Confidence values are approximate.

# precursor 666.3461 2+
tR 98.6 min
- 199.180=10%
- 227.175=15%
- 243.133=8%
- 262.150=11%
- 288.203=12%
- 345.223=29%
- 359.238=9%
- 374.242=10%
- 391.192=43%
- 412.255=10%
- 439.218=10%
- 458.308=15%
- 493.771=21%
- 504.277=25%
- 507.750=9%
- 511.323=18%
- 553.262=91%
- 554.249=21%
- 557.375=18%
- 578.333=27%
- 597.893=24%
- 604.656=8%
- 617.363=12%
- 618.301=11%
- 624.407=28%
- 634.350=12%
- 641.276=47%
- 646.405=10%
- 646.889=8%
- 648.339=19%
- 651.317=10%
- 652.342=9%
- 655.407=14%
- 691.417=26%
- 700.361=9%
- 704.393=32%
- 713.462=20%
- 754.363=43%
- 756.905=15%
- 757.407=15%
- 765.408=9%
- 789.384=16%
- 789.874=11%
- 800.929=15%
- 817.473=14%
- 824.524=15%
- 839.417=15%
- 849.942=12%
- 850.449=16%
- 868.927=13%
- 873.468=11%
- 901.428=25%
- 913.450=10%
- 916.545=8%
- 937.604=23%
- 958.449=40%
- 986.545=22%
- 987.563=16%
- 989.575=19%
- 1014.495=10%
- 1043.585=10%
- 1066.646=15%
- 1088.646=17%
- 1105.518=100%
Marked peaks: y(3) +YEK at 439.218; y(4) +D at 554.249; y(5) +S at 641.276; y(6) +L at 754.363; y(7) +F at 901.428; y(8) +G at 958.449; y(9) +F at 1105.518; y(9)++ at 553.262; b(2) +LL at 227.175; b(3) +F at 374.242; b(5) +GF at 578.333; b(6) +L at 691.417; a(2) at 199.180
ID: LLFGFLSDYEK, 99%
Mods: none
Formula: C65H94N12O18
Calculated mass: 1330.6809 Da
Share of listed intensity explained: 37%
Cleavages seen: 7 of 10
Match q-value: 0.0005
Measured neutral mass: 1330.678 Da
Stretches of unproven order: Y9-K11

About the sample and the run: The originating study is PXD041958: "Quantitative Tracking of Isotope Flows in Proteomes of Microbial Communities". Recorded for this sample: organism: acid mine drainage microbial community; material: biofilm; time: time point 0; setting: laboratory bioreactor, 40 °C, aerobic. Digestion: trypsin. The measurements used LTQ Orbitrap Velos as the mass spectrometer and CID for fragmentation.